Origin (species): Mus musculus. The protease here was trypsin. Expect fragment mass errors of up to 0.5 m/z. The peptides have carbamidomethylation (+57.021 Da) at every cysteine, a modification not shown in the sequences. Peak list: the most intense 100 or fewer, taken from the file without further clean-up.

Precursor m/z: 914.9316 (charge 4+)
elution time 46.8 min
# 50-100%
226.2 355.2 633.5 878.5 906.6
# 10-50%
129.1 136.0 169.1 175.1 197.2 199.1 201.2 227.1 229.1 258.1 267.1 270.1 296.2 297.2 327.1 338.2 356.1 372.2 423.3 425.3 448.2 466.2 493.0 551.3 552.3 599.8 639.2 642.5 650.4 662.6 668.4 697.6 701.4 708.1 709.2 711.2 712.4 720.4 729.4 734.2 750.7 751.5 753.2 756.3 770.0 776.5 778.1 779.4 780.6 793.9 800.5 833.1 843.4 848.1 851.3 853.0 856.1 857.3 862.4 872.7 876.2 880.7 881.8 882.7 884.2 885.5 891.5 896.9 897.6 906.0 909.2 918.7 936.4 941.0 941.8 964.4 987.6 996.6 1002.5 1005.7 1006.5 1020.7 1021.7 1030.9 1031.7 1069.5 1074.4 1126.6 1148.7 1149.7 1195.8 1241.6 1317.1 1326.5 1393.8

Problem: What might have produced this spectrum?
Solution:
#1 VEPQEPVVEPATENQESENNCKKEEEPIFTR (99%)

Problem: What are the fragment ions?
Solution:
175.1,y1
201.2,a2
229.1,b2
423.3,y3
633.5,y5
779.4,b7
833.1,y13^2
878.5,b8
891.5,y7
941.0,y15^2
1005.7,y16^2
1020.7,y8
1021.7,y8 13C
1069.5,y17^2
1126.6,y18^2
1148.7,y9
1241.6,y20^2

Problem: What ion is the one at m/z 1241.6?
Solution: The peak at m/z 1241.6 is assigned to y20^2, which represents the last 20 residues (TENQESENNCKKEEEPIFTR), charge 2+.

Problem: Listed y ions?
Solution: y1, y3, y5, y7, y8, y9, y13, y15, y16, y17, y18 and y20.

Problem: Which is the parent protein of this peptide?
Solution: Protein PRRC2C (Prrc2c, Q3TLH4), residues 577 to 607.